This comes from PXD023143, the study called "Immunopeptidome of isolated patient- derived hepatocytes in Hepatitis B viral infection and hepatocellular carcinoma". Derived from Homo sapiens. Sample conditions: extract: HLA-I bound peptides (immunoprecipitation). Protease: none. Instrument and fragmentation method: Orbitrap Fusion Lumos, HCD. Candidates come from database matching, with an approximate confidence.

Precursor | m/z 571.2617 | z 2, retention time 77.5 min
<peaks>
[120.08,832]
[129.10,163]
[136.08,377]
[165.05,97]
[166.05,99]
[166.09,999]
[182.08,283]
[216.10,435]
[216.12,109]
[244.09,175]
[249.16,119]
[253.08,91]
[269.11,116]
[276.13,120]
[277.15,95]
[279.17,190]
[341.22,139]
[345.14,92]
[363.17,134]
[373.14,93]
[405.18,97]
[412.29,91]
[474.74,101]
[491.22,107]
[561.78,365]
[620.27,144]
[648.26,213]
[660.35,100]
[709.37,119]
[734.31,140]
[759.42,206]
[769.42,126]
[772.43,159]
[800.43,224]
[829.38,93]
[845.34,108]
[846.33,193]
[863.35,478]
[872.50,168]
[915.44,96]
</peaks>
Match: SQFQENELF
Probability: 0.99
Molecular formula: C51H72N12O18
Monoisotopic mass: 1140.5088 Da
Bond coverage: 7 of 8
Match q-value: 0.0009
Protein: Polyunsaturated fatty acid 5-lipoxygenase (ALOX5, P09917)
Residues: 609-617
Species: Homo sapiens
Precursor neutral mass: 1140.509 Da
Order not fixed by the main ion series: S1-Q2
Assigned peaks:
<peaks>
[120.08,832] = imm F
[129.10,163] = ?
[136.08,377] = ?
[165.05,97] = ?
[166.05,99] = ?
[166.09,999] = y1+
[182.08,283] = ?
[216.10,435] = b2+
[216.12,109] = ?
[244.09,175] = internal EN
[249.16,119] = ?
[253.08,91] = ?
[269.11,116] = ?
[276.13,120] = internal QF
[277.15,95] = ?
[279.17,190] = y2+
[341.22,139] = ?
[345.14,92] = ?
[363.17,134] = b3+
[373.14,93] = internal ENE
[405.18,97] = internal FQE
[412.29,91] = ?
[474.74,101] = ?
[491.22,107] = b4+
[561.78,365] = ?
[620.27,144] = b5+
[648.26,213] = ?
[660.35,100] = ?
[709.37,119] = ?
[734.31,140] = b6+
[759.42,206] = ?
[769.42,126] = ?
[772.43,159] = ?
[800.43,224] = ?
[829.38,93] = ?
[845.34,108] = b7-H2O+
[846.33,193] = b7-NH3+
[863.35,478] = b7+
[872.50,168] = ?
[915.44,96] = ?
</peaks>